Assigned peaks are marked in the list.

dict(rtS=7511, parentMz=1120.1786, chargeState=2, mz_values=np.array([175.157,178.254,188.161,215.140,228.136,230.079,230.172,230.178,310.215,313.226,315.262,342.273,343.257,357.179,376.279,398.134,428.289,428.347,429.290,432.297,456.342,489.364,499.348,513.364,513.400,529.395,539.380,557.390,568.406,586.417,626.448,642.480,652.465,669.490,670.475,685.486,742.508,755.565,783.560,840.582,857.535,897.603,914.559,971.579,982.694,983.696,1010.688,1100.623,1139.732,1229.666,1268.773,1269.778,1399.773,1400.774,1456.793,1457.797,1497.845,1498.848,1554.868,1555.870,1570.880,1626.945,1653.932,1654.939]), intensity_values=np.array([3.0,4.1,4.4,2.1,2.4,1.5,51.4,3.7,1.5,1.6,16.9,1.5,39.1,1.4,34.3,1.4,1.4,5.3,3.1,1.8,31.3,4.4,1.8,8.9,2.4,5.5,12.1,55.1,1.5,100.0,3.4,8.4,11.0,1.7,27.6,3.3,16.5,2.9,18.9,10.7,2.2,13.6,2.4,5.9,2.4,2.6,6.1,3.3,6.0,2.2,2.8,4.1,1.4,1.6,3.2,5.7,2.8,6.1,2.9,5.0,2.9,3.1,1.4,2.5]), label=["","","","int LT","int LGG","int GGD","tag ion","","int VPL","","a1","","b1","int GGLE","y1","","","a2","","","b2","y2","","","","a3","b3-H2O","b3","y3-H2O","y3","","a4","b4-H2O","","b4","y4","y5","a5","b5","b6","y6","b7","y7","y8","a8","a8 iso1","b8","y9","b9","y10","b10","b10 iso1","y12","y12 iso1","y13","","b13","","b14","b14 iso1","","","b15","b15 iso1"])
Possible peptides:
1) [+229.1629]-LLTILGGLEEGGDGVPLK[+229.1629]	0.99
PTMs: a TMT 6/10/11-plex tag on the N-terminus and a TMT 6/10/11-plex tag on K18
Elemental formula: C96[13C]8H177N21[15N]2O30
Monoisotopic mass: 2238.3241 Da
Precursor mass error: +8.3 ppm
Intensity explained: 90%
Backbone bonds with an ion: 17 of 17
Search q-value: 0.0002
Source protein: 4Fe-4S ferredoxin-type domain-containing protein (Dhaf_3083, B8G045)
Protein positions: 587-604
Residues the ladder does not order: none

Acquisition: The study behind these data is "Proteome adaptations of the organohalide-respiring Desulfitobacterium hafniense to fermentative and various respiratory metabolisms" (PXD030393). The sample is from Desulfitobacterium hafniense DCB-2. The sample: strain: DCB-2; material: cells; extract: OFF-Gel peptide fraction; fraction: 01. The proteins were cleaved with trypsin. Instrument: Orbitrap Fusion Lumos, HCD.